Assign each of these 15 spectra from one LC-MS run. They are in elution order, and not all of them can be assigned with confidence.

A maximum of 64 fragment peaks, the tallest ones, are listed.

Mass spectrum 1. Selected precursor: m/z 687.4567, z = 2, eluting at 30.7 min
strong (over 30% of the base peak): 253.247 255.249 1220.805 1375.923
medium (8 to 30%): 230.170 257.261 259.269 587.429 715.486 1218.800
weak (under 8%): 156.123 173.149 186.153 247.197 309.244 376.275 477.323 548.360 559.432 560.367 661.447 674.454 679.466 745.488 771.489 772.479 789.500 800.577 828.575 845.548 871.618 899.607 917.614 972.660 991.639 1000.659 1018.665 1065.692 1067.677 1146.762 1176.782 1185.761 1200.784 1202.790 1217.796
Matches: none found

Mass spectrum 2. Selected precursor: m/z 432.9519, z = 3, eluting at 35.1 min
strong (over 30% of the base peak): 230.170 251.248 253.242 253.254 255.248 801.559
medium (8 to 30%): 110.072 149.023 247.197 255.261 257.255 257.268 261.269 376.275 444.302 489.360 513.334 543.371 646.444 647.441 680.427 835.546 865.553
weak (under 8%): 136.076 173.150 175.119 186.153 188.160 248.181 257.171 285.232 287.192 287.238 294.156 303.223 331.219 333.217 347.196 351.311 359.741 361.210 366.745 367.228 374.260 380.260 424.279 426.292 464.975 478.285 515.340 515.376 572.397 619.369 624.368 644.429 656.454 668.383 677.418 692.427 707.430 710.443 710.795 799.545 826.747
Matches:
* [TMT6plex]-TLVIQHK[TMT6plex] - more likely than not, 80%
* other - less likely, 20%
Ions assigned: 376.275: y1 | 513.334: y2 | 257.171: y2^2+ | 331.219: b1 | 444.302: b2 | 543.371: b3 | 656.454: b4 | 624.368: y3-17 | 426.292: b2-18 | 303.223: a1 | 515.376: a3 | 110.072: immonium H | 230.170: whole tag

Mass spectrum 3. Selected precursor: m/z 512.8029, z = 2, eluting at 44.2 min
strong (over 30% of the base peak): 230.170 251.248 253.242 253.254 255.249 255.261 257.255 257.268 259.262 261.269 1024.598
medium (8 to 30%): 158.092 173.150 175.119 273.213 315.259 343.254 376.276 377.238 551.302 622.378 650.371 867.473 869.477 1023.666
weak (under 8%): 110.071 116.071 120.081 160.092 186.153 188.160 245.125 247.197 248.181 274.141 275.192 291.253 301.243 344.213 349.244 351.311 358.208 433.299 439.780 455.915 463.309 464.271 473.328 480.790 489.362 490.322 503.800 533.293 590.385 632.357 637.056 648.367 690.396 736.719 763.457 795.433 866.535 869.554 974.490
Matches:
* [TMT6plex]-FSSVLSR - highly likely, 85%
* other - less likely, 15%
Calculated monoisotopic mass: 1023.5916 Da
Ions assigned: 175.119: y1 | 648.367: y6 | 377.238: b1 | 464.271: b2 | 551.302: b3 | 650.371: b4 | 763.457: b5 | 158.092: y1-17 | 245.125: y2-17 | 358.208: y3-17 | 533.293: b3-18 | 632.357: b4-18 | 349.244: a1 | 622.378: a4 | 503.800: prec-18^2+ | 1024.598: prec | 120.081: immonium F | 230.170: whole tag

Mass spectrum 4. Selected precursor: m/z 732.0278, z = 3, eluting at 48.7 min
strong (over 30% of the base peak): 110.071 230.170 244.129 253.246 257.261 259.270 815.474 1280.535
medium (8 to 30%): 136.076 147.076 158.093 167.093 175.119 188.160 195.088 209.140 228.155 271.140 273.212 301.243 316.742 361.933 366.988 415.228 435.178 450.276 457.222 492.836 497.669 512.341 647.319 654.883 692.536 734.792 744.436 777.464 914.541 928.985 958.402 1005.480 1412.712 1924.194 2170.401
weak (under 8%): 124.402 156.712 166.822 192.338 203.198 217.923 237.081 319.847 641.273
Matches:
* [+229.1629]-C[+45.9877]YSGNSAGAGHVAAQLIGSR - highly likely, 85%
* other - less likely, 15%
Ions assigned: 175.119: y1 | 744.436: y7 | 815.474: y8 | 914.541: y9 | 958.402: b7 | 1280.535: b11 | 158.093: y1-17 | 415.228: y4-17 | 271.140: internal AAQ | 110.071: immonium H | 136.076: immonium Y | 230.170: whole tag

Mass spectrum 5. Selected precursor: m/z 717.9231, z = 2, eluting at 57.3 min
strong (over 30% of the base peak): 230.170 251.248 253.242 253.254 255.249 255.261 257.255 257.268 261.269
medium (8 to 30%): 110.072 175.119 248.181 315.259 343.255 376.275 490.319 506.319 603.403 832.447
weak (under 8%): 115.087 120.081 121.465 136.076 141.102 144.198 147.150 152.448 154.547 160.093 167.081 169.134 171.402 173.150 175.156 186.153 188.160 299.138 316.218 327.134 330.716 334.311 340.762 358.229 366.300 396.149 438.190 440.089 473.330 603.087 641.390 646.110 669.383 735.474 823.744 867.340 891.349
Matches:
* [TMT6plex]-IYYYINK[TMT6plex] - more likely than not, 80%
* other - less likely, 20%
Ions assigned: 376.275: y1 | 490.319: y2 | 603.403: y3 | 343.255: b1 | 506.319: b2 | 669.383: b3 | 832.447: b4 | 315.259: a1 | 641.390: a3 | 136.076: immonium Y | 230.170: whole tag

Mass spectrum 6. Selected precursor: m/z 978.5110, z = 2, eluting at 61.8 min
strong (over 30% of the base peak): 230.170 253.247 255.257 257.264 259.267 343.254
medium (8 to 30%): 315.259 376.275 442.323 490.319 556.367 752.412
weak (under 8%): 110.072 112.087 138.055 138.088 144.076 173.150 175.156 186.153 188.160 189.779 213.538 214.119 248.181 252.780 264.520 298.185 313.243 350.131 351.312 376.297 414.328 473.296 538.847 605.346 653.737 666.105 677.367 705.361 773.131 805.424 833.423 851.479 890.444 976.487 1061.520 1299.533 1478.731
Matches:
* [+229.1629]-IVNC[+45.9877]QGNTVFDNK[+229.1629] - highly likely, 90%
Ions assigned: 376.275: y1 | 490.319: y2 | 605.346: y3 | 752.412: y4 | 851.479: y5 | 343.254: b1 | 442.323: b2 | 556.367: b3 | 705.361: b4 | 833.423: b5 | 890.444: b6 | 473.296: y2-17 | 315.259: a1 | 414.328: a2 | 677.367: a4 | 805.424: a5 | 230.170: whole tag

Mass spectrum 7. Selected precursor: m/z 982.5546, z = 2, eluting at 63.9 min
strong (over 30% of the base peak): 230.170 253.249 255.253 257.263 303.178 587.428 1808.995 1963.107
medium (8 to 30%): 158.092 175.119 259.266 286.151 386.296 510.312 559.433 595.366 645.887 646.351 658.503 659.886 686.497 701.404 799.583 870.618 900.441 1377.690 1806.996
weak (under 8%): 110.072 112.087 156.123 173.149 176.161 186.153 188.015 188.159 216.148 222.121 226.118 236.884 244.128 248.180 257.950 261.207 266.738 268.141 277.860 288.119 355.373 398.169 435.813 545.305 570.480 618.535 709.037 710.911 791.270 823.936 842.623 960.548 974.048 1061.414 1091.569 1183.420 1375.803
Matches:
* [+229.1629]-K[+229.1629]VIAC[+45.9877]IGETLEQR - highly likely, 90%
Ions assigned: 175.119: y1 | 303.178: y2 | 545.305: y4 | 646.351: y5 | 1377.690: y12 | 587.428: b1 | 686.497: b2 | 799.583: b3 | 870.618: b4 | 595.366: b7^2+ | 659.886: b8^2+ | 158.092: y1-17 | 286.151: y2-17 | 701.404: b9-18^2+ | 559.433: a1 | 658.503: a2 | 842.623: a4 | 974.048: prec-17^2+ | 288.119: internal GET | 112.087: immonium R-17 | 230.170: whole tag

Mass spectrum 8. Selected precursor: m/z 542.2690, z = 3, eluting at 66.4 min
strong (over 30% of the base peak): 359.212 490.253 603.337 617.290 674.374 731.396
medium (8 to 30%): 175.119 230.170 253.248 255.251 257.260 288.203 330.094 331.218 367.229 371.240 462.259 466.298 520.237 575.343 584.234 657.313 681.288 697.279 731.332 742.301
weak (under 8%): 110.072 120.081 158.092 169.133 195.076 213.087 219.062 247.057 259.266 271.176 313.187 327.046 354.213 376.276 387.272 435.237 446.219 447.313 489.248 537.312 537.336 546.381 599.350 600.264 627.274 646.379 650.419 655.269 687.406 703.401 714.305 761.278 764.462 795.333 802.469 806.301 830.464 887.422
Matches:
* [+229.1629]-EMLAGVNPC[+45.9877]M[+15.9949]IR - highly likely, 90%
Ions assigned: 175.119: y1 | 288.203: y2 | 435.237: y3 | 584.234: y4 | 681.288: y5 | 795.333: y6 | 359.212: b1 | 490.253: b2 | 603.337: b3 | 674.374: b4 | 731.396: b5 | 830.464: b6 | 158.092: y1-17 | 271.176: y2-17 | 371.240: y3-64 | 520.237: y4-64 | 617.290: y5-64 | 731.332: y6-64 | 887.422: y8-64 | 331.218: a1 | 462.259: a2 | 575.343: a3 | 646.379: a4 | 703.401: a5 | 802.469: a6 | 219.062: internal PC[+45.9877]-28 | 247.057: internal PC[+45.9877] | 230.170: whole tag
Probable co-eluting peptide: [TMT6plex]-HVALNFLPDLVR [z=3] - 387.272: y3 | 466.298: b2 | 537.336: b3 | 599.350: y5 | 650.419: b4 | 764.462: b5

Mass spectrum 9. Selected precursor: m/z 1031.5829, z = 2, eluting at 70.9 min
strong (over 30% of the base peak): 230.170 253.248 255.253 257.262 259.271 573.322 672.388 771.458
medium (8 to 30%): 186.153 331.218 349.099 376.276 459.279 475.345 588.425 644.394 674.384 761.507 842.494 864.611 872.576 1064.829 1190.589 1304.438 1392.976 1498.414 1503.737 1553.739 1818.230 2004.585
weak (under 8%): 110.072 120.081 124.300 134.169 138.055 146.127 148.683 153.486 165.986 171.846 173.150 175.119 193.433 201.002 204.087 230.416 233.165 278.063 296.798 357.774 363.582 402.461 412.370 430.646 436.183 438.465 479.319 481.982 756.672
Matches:
* [+229.1629]-TQNVVAC[+45.9877]QAVANIVK[+229.1629] - highly likely, 90%
Ions assigned: 376.276: y1 | 475.345: y2 | 588.425: y3 | 872.576: y6 | 331.218: b1 | 459.279: b2 | 573.322: b3 | 672.388: b4 | 771.458: b5 | 842.494: b6 | 1190.589: b9 | 644.394: a4 | 349.099: internal AC[+45.9877]Q | 230.170: whole tag

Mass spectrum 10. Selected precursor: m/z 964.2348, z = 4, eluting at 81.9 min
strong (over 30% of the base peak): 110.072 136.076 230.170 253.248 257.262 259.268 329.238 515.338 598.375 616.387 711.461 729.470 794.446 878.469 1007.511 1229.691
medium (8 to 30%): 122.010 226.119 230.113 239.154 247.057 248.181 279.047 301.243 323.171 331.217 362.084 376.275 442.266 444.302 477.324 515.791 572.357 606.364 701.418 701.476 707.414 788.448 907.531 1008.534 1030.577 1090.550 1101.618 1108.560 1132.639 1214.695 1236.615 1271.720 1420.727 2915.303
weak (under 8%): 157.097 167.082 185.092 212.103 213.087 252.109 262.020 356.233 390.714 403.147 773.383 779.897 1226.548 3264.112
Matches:
* [+229.1629]-TLATIC[+45.9877]ETQYPSPC[+45.9877]VGIHNQFPPQLSTETK[+229.1629] - highly likely, 90%
Ions assigned: 376.275: y1 | 477.324: y2 | 606.364: y3 | 707.414: y4 | 794.446: y5 | 907.531: y6 | 1132.639: y8 | 1229.691: y9 | 331.217: b1 | 444.302: b2 | 515.338: b3 | 616.387: b4 | 729.470: b5 | 878.469: b6 | 1007.511: b7 | 1108.560: b8 | 1236.615: b9 | 598.375: b4-18 | 711.461: b5-18 | 1090.550: b8-18 | 701.476: a5 | 157.097: internal VG | 167.082: internal PS-18 | 185.092: internal PS | 212.103: internal TQ-18 | 226.119: internal PQ | 230.113: internal TQ | 247.057: internal PC[+45.9877] | 252.109: internal HN | 279.047: internal C[+45.9877]E | 323.171: internal PPQ | 403.147: internal PC[+45.9877]VG | 110.072: immonium H | 136.076: immonium Y | 230.170: whole tag

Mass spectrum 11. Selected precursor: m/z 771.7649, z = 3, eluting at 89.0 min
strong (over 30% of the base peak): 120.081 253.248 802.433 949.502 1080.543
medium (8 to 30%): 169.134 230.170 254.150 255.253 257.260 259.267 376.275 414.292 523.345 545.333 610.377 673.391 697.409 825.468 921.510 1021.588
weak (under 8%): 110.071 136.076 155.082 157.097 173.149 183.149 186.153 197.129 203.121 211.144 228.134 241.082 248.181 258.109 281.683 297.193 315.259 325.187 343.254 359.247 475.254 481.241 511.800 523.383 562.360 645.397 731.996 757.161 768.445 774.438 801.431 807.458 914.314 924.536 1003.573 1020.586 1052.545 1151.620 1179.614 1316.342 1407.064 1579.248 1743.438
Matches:
* [TMT6plex]-LAMQEFMVLPVGASSFK[TMT6plex] - almost certain, 99%
Calculated monoisotopic mass: 2312.2678 Da
Ions assigned: 376.275: y1 | 523.345: y2 | 610.377: y3 | 697.409: y4 | 768.445: y5 | 825.468: y6 | 924.536: y7 | 1021.588: y8 | 343.254: b1 | 414.292: b2 | 545.333: b3 | 673.391: b4 | 802.433: b5 | 949.502: b6 | 1080.543: b7 | 1179.614: b8 | 359.247: y1-17 | 807.458: y6-18 | 1003.573: y8-18 | 315.259: a1 | 645.397: a4 | 774.438: a5 | 921.510: a6 | 1052.545: a7 | 1151.620: a8 | 157.097: internal VG | 169.134: internal PV-28 | 183.149: internal LP-28 | 197.129: internal PV | 211.144: internal LP | 228.134: internal VGA | 254.150: internal PVG | 258.109: internal QE | 325.187: internal PVGA | 120.081: immonium F | 230.170: whole tag

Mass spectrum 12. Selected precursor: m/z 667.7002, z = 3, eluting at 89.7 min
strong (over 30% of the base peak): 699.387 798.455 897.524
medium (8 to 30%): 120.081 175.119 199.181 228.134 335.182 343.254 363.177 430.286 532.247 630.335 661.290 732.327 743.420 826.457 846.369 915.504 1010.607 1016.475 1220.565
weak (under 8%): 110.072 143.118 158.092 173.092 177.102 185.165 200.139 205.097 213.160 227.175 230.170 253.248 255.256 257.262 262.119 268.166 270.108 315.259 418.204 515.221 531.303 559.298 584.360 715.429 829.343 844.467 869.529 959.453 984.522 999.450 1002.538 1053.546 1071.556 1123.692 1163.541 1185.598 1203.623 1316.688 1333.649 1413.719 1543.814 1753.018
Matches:
* [TMT6plex]-HQRFNSSWVVRAER - about even, 50%
* other - about even, 50%
Ions assigned: 175.119: y1 | 531.303: y4 | 915.504: y7 | 1002.538: y8 | 1203.623: y10 | 798.455: b4 | 158.092: y1-17 | 984.522: y8-18 | 1071.556: y9-18 | 1185.598: y10-18 | 1333.649: y11-17 | 110.072: immonium H | 120.081: immonium F | 230.170: whole tag

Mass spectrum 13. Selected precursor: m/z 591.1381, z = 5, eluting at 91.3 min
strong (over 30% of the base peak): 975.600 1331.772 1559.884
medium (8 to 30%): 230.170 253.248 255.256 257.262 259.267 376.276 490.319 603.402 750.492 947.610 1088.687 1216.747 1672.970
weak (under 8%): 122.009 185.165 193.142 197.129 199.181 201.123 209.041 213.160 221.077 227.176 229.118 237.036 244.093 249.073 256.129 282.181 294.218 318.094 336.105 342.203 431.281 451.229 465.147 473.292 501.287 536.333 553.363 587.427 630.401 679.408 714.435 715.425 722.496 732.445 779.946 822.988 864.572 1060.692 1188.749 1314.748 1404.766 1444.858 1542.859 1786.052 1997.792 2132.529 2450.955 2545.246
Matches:
* [+229.1629]-K[+229.1629]YPQLQDLDILVSC[+45.9877]VEINK[+229.1629] - highly likely, 90%
Ions assigned: 376.276: y1 | 490.319: y2 | 603.402: y3 | 732.445: y4 | 587.427: b1 | 294.218: b1^2+ | 750.492: b2 | 975.600: b4 | 1088.687: b5 | 1216.747: b6 | 1331.772: b7 | 1444.858: b8 | 1559.884: b9 | 1672.970: b10 | 1786.052: b11 | 473.292: y2-17 | 714.435: y4-18 | 715.425: y4-17 | 536.333: b5-17^2+ | 1314.748: b7-17 | 1542.859: b9-17 | 722.496: a2 | 947.610: a4 | 1060.692: a5 | 1188.749: a6 | 185.165: internal LV-28 | 199.181: internal IL-28 | 201.123: internal DL-28 | 209.041: internal SC[+45.9877]-28 | 213.160: internal LV | 221.077: internal C[+45.9877]V-28 | 227.176: internal IL | 229.118: internal DL | 237.036: internal SC[+45.9877] | 244.093: internal QD | 249.073: internal C[+45.9877]V | 318.094: internal VSC[+45.9877]-18 | 336.105: internal VSC[+45.9877] | 342.203: internal LDI | 465.147: internal SC[+45.9877]VE | 230.170: whole tag

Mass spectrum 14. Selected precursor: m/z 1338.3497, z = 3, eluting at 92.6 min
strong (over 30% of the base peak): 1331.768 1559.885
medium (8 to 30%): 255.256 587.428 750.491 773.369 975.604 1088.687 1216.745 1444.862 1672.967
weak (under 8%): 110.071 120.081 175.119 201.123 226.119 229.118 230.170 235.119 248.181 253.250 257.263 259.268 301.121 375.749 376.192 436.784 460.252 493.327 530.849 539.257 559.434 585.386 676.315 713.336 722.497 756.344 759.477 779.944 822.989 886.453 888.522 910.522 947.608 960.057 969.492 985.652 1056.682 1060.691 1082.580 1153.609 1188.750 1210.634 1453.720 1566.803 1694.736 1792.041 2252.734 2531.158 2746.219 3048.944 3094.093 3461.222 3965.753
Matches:
* [+229.1629]-K[+229.1629]YPQLQDLDLFVSC[+45.9877]VEINEGALM[+15.9949]LPHYNSR - highly likely, 90%
Ions assigned: 175.119: y1 | 376.192: y3 | 539.257: y4 | 676.315: y5 | 773.369: y6 | 886.453: y7 | 587.428: b1 | 750.491: b2 | 375.749: b2^2+ | 975.604: b4 | 1088.687: b5 | 1216.745: b6 | 1331.768: b7 | 1444.862: b8 | 1559.885: b9 | 1672.967: b10 | 910.522: b11^2+ | 960.057: b12^2+ | 756.344: y6-17 | 969.492: y8-64 | 1082.580: y9-64 | 1153.609: y10-64 | 1210.634: y11-64 | 1453.720: y13-64 | 1566.803: y14-64 | 559.434: a1 | 722.497: a2 | 947.608: a4 | 1060.691: a5 | 1188.750: a6 | 201.123: internal DL-28 | 226.119: internal PQ | 229.118: internal DL | 235.119: internal PH | 110.071: immonium H | 120.081: immonium F | 230.170: whole tag

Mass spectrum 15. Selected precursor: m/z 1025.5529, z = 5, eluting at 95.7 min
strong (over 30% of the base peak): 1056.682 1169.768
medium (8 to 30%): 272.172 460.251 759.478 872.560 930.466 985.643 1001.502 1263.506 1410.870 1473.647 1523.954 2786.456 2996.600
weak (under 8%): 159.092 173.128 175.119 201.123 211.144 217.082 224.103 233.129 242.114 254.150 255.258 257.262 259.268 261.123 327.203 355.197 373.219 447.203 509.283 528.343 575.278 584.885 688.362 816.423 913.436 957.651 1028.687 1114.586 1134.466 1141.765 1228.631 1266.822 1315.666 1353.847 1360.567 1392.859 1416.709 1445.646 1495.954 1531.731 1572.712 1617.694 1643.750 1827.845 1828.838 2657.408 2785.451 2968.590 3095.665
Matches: not identified

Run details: Sample source (organism): Lathyrus oleraceus subsp. oleraceus. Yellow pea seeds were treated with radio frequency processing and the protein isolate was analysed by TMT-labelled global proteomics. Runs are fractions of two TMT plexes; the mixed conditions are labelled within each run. The sample: material: seed protein isolate. The sample was digested using trypsin. Analysis was carried out on Q Exactive.